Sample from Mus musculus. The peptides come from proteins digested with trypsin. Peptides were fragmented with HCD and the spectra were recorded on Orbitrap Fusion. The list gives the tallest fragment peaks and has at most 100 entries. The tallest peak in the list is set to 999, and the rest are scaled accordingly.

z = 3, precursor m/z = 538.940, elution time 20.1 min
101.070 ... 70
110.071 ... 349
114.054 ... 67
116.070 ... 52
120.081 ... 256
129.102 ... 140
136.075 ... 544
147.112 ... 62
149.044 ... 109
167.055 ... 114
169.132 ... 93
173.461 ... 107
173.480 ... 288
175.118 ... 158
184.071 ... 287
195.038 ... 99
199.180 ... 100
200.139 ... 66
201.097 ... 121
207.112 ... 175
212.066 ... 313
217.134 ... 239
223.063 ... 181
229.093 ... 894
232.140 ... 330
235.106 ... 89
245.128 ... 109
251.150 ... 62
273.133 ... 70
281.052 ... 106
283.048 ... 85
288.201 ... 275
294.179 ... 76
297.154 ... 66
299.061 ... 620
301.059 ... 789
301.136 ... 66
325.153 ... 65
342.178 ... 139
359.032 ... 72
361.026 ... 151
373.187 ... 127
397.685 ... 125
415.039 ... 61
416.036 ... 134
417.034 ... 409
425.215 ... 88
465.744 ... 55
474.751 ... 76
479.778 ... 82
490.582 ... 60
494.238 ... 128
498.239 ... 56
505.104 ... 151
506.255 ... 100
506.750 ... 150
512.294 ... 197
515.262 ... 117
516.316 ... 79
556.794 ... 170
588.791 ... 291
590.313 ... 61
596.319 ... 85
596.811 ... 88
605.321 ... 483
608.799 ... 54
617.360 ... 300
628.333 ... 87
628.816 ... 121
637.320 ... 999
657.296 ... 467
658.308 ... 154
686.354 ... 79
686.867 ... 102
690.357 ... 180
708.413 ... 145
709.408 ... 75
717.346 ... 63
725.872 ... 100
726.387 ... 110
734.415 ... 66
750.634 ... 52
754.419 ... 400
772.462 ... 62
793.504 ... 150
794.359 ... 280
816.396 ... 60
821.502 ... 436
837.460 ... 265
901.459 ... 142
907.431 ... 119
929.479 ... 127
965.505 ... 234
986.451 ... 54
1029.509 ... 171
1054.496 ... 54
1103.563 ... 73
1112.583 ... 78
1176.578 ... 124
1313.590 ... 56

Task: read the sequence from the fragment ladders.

Precursor at m/z 538.940 and 3+, hence neutral mass 1613.798 Da.

Starting from water plus a proton (19.018), the y series reads from the C-terminus:
y1 175.118: +156.100 = R
y2 288.201: +113.083 = L/I
y4 516.316: +228.115 = a gap that could be D + L/I, or E + V
y5 617.360: +101.044 = T
y6 754.419: +137.059 = H
y7 901.459: +147.040 = M(+15.99)
y8 1029.509: +128.050 = Q
y9 1176.578: +147.069 = F
The last y ion falls 438.23 short of MH+, which corresponds to a gap, not read here

b series, read from the N-terminus, starting from a proton (1.007):
b2 229.093: +228.086 = a gap that could be M + P, or N + N
b3 342.178: +113.085 = L/I

From b 342.178, y 1176.578 and the neutral mass: 97.06 = P

Partial sequence: <gap 228.086>LPFQM[Oxidation]HT<gap 228.115>LR. Leu and Ile weigh the same, so both are written L.

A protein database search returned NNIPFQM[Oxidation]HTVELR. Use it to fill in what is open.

Gap 228.086 -> NN (228.086)
Gap 228.115 -> VE (228.111)
Peptide mass: 1613.798 Da (calculated).

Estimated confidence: 0.99
Peak annotations:
y10++: 637.32
b2+: 229.09
y10-CH4SO++: 605.32
y6+: 754.42
imm(H): 110.07
b2-NH3+: 212.07
y5+: 617.36
y9++: 588.79
y2+: 288.20
y7-CH4SO+: 837.46
imm(F): 120.08
y8+: 1029.51
y9-CH4SO++: 556.79
y1+: 175.12
y8-NH3++: 506.75
y7+: 901.46
b3+: 342.18
internal-PFQ: 373.19
y9+: 1176.58
a2+: 201.10
y10-NH3++: 628.82
y8++: 515.26
y8-H2O++: 506.26
y10+++: 425.22
y4+: 516.32
y9-CH4SO+: 1112.58
imm(Q): 101.07
b3-NH3+: 325.15